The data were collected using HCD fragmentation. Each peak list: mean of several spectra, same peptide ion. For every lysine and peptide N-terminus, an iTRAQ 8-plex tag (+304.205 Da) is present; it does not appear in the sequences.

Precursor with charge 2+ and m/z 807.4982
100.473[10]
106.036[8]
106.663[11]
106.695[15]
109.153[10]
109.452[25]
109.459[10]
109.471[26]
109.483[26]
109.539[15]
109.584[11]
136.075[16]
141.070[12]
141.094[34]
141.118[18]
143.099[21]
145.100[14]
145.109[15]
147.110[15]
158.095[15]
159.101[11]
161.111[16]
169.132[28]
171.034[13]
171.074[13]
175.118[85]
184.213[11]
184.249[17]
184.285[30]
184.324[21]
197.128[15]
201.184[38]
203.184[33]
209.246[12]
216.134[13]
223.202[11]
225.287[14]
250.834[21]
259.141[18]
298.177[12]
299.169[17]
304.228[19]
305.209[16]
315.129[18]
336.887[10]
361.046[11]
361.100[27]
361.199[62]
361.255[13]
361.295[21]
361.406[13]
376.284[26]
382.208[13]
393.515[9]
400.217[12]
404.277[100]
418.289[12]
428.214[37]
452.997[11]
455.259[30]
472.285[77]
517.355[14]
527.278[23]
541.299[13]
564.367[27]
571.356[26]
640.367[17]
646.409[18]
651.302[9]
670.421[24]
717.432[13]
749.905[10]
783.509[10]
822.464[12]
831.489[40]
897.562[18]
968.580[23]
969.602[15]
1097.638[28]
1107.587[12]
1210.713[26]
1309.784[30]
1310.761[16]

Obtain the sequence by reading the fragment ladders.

The precursor m/z of 807.4982 at charge 2+ translates to a neutral mass of 1612.982 Da.

Series: y; read from: C-terminus; start: water plus a proton (19.018):
y1 175.118: +156.100 = R
y? 472.285: +297.167 = an unresolved gap
y? 571.356: +99.071 = V
y? 670.421: +99.065 = V
y? 783.509: +113.088 = L/I
y? 897.562: +114.053 = N
y? 968.580: +71.018 = A
y? 1097.638: +129.058 = E
y? 1210.713: +113.075 = L/I
Subtracting the last y ion from MH+: 403.28 = V with the terminal +304.21

With a proton (1.007) as the starting point, the b ladder from the N-terminus reads:
b1 404.277: +403.270 = V with the terminal +304.21
b2 517.355: +113.078 = L/I
b3 646.409: +129.054 = E
b4 717.432: +71.023 = A
b5 831.489: +114.057 = N

Together the steps give VLEANLVV<gap 297.167>R, with each open stretch written as its mass. Mass does not tell L from I, so L stands for either.

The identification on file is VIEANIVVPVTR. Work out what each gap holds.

The gap of 297.167 is PVT, calculated 297.169.
Peptide mass: 1612.982 Da (calculated).

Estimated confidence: firm
Ions assigned:
mz,ion
175.12,y1
472.29,y4
571.36,y5
670.42,y6
783.51,y7
897.56,y8
968.58,y9
1097.64,y10
1210.71,y11
404.28,b1
517.36,b2
646.41,b3
717.43,b4
831.49,b5
158.10,y1-NH3
259.14,y2-NH3
455.26,y4-NH3
376.28,a1
298.18,PVT internal
299.17,ANI internal
315.13,EAN internal
428.21,IEAN internal
305.21,intact tag